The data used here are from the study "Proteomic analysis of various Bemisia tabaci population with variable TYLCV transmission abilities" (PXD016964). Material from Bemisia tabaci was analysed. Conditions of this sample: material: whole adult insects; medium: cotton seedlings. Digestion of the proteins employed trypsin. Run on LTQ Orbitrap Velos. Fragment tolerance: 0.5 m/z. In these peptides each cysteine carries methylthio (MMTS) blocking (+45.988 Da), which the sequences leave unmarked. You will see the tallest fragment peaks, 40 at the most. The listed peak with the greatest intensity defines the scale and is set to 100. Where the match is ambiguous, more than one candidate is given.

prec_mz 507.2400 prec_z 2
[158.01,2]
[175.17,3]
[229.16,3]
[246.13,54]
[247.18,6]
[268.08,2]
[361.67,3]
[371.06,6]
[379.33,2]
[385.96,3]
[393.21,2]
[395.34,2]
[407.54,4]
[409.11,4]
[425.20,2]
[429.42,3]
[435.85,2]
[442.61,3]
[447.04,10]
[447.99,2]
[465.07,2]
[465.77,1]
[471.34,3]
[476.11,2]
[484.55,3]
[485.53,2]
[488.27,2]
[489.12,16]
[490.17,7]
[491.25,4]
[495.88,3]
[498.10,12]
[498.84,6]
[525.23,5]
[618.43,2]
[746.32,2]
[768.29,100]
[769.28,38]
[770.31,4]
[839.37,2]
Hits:
1. (pyro)-QRQEQDAR [confident]
PTMs: cyclisation to pyroglutamate on the N-terminus
Elemental formula: C39H64N16O16
Error: -3.1 ppm
Explained intensity: 73%
Bonds covered: 3 of 7
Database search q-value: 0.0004
Protein match: 26S proteasome non-ATPase regulatory subunit 4 (BEMITA_LOCUS1728, A0A9P0A1M1)
Position in protein: 228-235
Protein's organism: Bemisia tabaci
Residues the ladder does not order: Q1-E4, Q5-D6
Matched peaks: 768.29 b(6) | 246.13 y(2) | 769.28 b(6) 13C | 489.12 y(4) | 498.10 precursor-H2O(2+) | 490.17 y(4) 13C | 525.23 b(4) | 175.17 y(1) | 471.34 y(4)-H2O | 229.16 y(2)-NH3 | 158.01 y(1)-NH3 | 839.37 b(7)